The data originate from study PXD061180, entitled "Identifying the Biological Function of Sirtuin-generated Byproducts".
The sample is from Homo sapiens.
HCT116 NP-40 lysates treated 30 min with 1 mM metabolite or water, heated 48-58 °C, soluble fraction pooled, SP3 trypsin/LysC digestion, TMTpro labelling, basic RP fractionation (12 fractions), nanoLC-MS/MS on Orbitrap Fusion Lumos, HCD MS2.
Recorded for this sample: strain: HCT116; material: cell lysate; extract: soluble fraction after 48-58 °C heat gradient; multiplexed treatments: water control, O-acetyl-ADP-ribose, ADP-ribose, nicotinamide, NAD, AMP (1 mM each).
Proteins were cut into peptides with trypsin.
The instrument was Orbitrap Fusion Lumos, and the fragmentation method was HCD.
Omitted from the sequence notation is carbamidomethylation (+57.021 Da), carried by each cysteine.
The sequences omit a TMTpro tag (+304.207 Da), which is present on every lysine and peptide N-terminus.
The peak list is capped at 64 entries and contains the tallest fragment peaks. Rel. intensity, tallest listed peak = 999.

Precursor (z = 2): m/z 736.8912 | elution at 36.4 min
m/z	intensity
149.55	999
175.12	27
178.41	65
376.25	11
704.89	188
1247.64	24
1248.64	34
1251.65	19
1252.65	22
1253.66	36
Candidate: AM[Oxidation]VEFATLDR [about even]
Observed mass: 1471.768 Da
Peaks accounted for:
704.89 precursor-CH4SO 2+
175.12 y1
376.25 b1